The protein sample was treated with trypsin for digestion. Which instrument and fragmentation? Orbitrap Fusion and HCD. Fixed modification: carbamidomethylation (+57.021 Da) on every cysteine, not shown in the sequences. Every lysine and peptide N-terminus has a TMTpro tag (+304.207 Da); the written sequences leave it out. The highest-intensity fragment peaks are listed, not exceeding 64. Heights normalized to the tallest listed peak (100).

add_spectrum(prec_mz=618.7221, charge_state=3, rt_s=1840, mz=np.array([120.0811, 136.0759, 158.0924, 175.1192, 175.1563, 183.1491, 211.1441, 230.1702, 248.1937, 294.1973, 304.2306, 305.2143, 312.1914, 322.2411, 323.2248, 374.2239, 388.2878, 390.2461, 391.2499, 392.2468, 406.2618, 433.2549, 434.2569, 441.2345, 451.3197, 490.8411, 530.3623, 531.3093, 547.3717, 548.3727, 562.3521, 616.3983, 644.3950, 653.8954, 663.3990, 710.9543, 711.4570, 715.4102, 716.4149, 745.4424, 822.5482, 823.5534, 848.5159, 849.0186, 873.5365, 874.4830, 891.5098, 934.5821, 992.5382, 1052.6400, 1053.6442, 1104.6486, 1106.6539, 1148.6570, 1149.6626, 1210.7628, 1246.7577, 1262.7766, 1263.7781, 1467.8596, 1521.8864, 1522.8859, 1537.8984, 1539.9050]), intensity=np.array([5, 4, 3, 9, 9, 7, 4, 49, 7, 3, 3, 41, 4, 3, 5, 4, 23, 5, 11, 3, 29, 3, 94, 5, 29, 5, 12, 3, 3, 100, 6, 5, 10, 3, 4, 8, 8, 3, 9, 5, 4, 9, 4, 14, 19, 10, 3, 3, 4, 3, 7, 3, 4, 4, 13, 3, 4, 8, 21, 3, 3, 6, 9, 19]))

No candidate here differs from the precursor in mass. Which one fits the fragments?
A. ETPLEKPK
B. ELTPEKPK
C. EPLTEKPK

Select C (EPLTEKPK).

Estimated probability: 0.99
Marked peaks: 548.3727 [y(2)]; 434.2569 [b(1)]; 305.2143 [whole tag]; 451.3197 [y(1)]; 406.2618 [a(1)]; 873.5365 [int PLTEK]; 530.3623 [y(2)-H2O]; 874.4830 [b(5)]; 644.3950 [b(3)]; 711.4570 [y(7)^2+ M+1]; 710.9543 [y(7)^2+]; 183.1491 [int PL-CO]; 562.3521 [int EK]; 745.4424 [b(4)]; 441.2345 [int PLTE]; 616.3983 [a(3)]; 490.8411 [y(3)^2+]; 211.1441 [int PL]; 312.1914 [int PLT]; 663.3990 [int TEK]; 1210.7628 [y(5)]; 653.8954 [b(6)^2+]; 531.3093 [b(2)]